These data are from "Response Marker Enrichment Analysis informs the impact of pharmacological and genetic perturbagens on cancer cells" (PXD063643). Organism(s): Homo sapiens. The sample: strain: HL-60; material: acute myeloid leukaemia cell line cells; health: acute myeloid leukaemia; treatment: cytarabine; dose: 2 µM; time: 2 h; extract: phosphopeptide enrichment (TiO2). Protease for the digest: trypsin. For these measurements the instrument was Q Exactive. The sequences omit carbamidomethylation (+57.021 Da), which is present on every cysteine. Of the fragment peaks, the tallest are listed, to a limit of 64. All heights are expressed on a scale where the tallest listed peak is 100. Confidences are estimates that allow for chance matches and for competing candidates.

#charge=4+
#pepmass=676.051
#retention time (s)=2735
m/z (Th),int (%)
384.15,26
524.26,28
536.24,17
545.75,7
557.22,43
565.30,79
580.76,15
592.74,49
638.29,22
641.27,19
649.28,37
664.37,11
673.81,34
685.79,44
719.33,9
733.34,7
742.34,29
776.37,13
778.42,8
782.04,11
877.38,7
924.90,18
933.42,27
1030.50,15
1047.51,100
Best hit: no reliable match